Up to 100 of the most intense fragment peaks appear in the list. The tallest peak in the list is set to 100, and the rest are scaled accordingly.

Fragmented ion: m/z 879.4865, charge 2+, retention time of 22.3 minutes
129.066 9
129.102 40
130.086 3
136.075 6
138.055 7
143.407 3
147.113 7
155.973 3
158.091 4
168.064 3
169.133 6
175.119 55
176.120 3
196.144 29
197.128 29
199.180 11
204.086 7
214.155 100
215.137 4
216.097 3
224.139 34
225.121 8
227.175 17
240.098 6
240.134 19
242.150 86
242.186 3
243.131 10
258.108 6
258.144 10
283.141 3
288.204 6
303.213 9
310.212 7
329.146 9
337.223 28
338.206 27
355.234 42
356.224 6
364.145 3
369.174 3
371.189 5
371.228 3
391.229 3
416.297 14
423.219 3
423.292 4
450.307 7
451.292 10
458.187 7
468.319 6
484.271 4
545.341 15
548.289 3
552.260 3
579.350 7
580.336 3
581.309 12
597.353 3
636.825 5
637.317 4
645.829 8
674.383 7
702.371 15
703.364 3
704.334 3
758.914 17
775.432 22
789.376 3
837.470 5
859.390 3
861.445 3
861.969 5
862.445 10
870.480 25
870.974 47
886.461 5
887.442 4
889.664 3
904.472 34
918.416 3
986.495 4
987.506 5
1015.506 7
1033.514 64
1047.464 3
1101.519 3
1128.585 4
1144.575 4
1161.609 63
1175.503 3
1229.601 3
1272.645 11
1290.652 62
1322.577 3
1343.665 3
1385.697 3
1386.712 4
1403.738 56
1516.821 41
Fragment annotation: y1 +R = 175.119, y2 +K = 303.213, y3 +L = 416.297, y4 +E = 545.341, y5 +E = 674.383, y6 +T = 775.432, y7 +E = 904.472, y8 +E = 1033.514, y9 +K = 1161.609, y9(2+) = 581.309, y10 +E = 1290.652, y10(2+) = 645.829, y11 +L = 1403.738, y11(2+) = 702.371, y12 +I = 1516.821, y12(2+) = 758.914, b2 +QI = 242.150, b3 +I = 355.234, b4 +L = 468.319, y1-NH3 = 158.091, y7-H2O = 886.461, y7-NH3 = 887.442, y8-H2O = 1015.506, y9-NH3 = 1144.575, y10-H2O = 1272.645, y10-H2O(2+) = 636.825, y10-NH3(2+) = 637.317, y11-NH3 = 1386.712, b2-H2O = 224.139, b2-NH3 = 225.121, b3-H2O = 337.223, b3-NH3 = 338.206, b4-H2O = 450.307, b4-NH3 = 451.292, b5-H2O = 579.350, b5-NH3 = 580.336, b7-NH3 = 837.470, a2 = 214.155, precursor-H2O(2+) = 870.480, precursor-NH3(2+) = 870.974, int(II-CO) = 199.180, int(LE-CO) = 215.137, int(II) = 227.175, int(EK-H2O) = 240.134, int(LK) = 242.186, int(LE) = 243.131, int(EK) = 258.144, int(LEK) = 371.228, y1 isotope = 176.120
Top candidate: QIILEKEETEELKR (confidence 0.99)
Modified residues: none
Monoisotopic mass: 1756.9571 Da
Bond coverage: 12 of 13
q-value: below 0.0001
Taxon: Homo sapiens
Neutral mass: 1756.958 Da
Residues whose order the peaks leave open: Q1-I2

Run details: Sample organism: Homo sapiens. The sample: strain: SW1710; material: cultured cells; genotype: HDAC5 overexpression (lentiviral); health: urothelial carcinoma; medium: DMEM GlutaMAX with 10% fetal calf serum. The proteins were cleaved with trypsin. Fragment spectra were generated by HCD and measured on Q Exactive.